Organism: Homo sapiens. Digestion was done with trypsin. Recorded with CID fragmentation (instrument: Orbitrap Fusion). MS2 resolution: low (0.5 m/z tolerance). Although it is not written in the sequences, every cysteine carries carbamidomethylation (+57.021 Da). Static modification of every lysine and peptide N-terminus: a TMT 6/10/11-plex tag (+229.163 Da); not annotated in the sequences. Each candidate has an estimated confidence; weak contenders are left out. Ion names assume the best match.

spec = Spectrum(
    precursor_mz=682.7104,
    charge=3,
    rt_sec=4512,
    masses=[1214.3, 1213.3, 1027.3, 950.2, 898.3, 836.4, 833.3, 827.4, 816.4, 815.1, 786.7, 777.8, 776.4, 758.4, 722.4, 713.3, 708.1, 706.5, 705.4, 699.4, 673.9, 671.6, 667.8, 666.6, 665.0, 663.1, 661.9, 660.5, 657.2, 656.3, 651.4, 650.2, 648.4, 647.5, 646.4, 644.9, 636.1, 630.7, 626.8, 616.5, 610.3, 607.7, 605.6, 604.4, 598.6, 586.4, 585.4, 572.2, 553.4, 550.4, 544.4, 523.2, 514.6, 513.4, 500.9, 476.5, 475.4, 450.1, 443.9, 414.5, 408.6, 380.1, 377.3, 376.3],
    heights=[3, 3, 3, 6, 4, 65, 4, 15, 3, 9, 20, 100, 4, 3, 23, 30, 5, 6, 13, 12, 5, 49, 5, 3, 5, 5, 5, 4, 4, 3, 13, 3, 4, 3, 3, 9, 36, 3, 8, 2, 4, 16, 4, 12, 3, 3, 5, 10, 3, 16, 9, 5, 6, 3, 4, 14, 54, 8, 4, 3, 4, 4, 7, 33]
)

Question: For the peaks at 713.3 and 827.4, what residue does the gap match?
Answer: A residue mass of 114.0, that of asparagine (N), matches the observed gap of 114.1.

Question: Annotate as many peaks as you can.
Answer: y1 = 376.3, y2 = 475.4, y3 = 604.4, y4 = 705.4, y5 = 776.4, y10++ = 610.3, b3 = 585.4, b4 = 713.3, b5 = 827.4, b6 = 898.3, b8++ = 572.2, b9++ = 607.7, b10++ = 636.1, b11++ = 671.6, b13++ = 786.7, y5-H2O = 758.4, y6-NH3 = 816.4, y1 iso1 = 377.3, y2 iso1 = 476.5, y4 iso1 = 706.5

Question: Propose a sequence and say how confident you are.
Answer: ELIQNAEDAGATEVK
Reliability: very high